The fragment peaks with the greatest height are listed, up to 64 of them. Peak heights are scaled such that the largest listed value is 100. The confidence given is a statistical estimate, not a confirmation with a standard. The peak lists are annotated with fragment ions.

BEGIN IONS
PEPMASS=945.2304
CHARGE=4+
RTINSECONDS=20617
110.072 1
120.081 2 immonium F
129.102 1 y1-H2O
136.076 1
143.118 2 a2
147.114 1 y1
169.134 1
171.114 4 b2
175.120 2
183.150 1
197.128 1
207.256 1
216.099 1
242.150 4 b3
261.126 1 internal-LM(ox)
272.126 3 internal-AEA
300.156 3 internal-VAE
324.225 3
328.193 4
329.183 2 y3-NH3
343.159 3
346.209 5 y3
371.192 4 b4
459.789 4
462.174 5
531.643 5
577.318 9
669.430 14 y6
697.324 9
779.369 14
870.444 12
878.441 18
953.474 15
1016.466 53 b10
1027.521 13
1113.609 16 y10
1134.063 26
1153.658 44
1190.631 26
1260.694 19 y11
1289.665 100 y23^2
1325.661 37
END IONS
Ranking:
* AVAEALM(ox)ANELAGAALDVFEEEKEFSKDNPLIQAK: 0.90
Modified residues: oxidation on M7
Molecular formula: C166H265N41O57S
Intensity explained: 48%
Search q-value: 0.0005
Protein match: D-3-phosphoglycerate dehydrogenase (BN1205_091750, B9PNE7)
Protein's organism: Toxoplasma gondii
Precursor neutral mass: 3776.892 Da
Order taken from the database: A1-V2, A5-E10, L11-A12, G13-E24, S26-N29, P30-I32, Q33-A34

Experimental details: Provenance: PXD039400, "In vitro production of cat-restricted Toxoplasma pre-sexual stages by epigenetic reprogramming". The study covers Homo sapiens and Toxoplasma gondii RH. Sample details: strain: RH AP2XII-1 mAID / AP2XI-2 mAID; material: infected human foreskin fibroblast cells; genotype: AP2XII-1 and AP2XI-2 conditional double knockdown (auxin-inducible degron); treatment: indole-3-acetic acid (AP2 depletion); time: 48 h; medium: DMEM with 10% fetal bovine serum. Digestion was done with trypsin. Source instrument: Q Exactive HF.